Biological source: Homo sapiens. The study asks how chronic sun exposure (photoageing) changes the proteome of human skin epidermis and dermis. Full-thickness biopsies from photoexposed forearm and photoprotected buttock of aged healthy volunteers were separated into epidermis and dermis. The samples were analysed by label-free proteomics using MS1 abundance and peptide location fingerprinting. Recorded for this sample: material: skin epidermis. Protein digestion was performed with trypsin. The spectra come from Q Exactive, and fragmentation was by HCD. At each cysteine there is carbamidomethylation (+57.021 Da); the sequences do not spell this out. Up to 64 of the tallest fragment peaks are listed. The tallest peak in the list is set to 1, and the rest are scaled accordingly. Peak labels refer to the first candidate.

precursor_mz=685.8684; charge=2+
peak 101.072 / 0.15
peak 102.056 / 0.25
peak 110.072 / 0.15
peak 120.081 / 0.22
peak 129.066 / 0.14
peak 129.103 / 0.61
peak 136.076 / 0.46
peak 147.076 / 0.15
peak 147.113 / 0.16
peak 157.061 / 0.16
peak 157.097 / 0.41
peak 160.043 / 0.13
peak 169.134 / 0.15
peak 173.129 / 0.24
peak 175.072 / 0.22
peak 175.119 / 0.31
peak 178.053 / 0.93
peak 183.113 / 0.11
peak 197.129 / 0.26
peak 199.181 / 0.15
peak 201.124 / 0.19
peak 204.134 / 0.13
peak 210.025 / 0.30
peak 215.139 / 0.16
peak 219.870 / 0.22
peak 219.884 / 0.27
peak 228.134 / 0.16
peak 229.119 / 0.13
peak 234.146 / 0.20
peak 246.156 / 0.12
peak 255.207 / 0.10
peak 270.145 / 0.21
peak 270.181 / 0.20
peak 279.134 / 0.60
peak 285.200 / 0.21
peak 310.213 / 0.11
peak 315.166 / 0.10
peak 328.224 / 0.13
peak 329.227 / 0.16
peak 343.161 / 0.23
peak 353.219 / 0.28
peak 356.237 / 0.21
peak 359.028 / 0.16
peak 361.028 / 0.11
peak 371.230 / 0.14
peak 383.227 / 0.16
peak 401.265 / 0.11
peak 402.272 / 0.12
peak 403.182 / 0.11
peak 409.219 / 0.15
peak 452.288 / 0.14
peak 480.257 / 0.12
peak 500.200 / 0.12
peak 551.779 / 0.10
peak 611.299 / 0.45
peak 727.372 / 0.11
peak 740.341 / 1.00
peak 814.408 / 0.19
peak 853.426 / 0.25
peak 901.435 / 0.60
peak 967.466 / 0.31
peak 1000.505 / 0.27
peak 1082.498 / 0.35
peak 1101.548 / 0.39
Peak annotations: imm E at 102.056, imm H at 110.072, a1 at 129.103, y1 at 147.113, b1 at 157.097, y2 at 234.146, b2 at 270.181, b3-H2O at 353.219, b3 at 371.230, b4-H2O at 452.288, y6 at 727.372, y7 at 814.408, y8 at 901.435, y9 at 1000.505, y10 at 1101.548
Proposed peptide: (carb)-LLTVSSHNLESK
Estimated probability: 0.90
Molecular formula: C58H99N17O21; Calculated monoisotopic mass: 1369.7201 Da; Bond coverage: 8 of 11; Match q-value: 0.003; Observed mass: 1369.722 Da; Residues whose order the peaks leave open: H7-E10